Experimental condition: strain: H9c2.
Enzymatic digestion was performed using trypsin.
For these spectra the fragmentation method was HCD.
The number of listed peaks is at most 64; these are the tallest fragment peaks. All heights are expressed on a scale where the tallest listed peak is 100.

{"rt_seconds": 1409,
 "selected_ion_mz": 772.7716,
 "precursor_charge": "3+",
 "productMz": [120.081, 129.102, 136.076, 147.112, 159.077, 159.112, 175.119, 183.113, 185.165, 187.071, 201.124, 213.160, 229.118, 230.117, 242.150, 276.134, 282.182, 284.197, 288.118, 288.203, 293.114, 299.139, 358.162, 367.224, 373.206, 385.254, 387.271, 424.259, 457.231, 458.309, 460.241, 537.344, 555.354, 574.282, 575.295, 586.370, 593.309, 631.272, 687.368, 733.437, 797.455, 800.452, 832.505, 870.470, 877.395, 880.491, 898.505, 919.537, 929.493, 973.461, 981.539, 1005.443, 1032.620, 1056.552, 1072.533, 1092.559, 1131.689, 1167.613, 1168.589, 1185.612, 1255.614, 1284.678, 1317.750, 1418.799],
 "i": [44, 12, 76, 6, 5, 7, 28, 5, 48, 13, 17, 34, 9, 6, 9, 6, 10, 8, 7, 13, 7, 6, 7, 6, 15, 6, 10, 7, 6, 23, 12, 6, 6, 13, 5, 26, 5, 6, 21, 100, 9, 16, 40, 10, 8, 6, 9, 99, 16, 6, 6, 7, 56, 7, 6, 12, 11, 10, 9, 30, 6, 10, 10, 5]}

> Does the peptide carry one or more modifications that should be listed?
No, there is none to report.

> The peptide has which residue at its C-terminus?
Arginine, symbol R.

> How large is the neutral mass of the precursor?
Taking the proton mass 1.00728 off the m/z and then multiplying by 3 gives 2315.293 Da.

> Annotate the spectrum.
y1 +R at 175.12, y2 +L at 288.20, y3 +V at 387.27, y4 +A at 458.31, y5 +Q at 586.37, y6 +F at 733.44, y6++ at 367.22, y7 +V at 832.51, y8 +S at 919.54, y9 +L at 1032.62, y10 +V at 1131.69, y12 +GE at 1317.75, y13 +T at 1418.80, b2 +VI at 213.16, b3 +A at 284.20, b6 +GTI at 555.35, b8 +NQ at 797.46, b9 +T at 898.51, b12 +TGE at 1185.61, b13 +V at 1284.68, b5-H2O at 424.26, b6-H2O at 537.34, b9-H2O at 880.49, b10-H2O at 981.54, b12-NH3 at 1168.59, a2 at 185.17, internal GT at 159.08, internal LS-H2O at 183.11, internal GE at 187.07, internal LS at 201.12, internal EV at 229.12, internal IAG at 242.15, internal FQ at 276.13, internal TGE at 288.12, imm. F at 120.08

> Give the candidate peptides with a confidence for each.
  VIAGTINQTTGEVLSVFQAVLR, 0.99

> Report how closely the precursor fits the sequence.
Computed m/z 772.7689, giving +3.5 ppm error.

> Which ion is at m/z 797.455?
That's b8 at m/z 797.455, in other words the first 8 residues (VIAGTINQ), charge 1+.

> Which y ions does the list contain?
y1, y2, y3, y4, y5, y6, y7, y8, y9, y10, y12 and y13.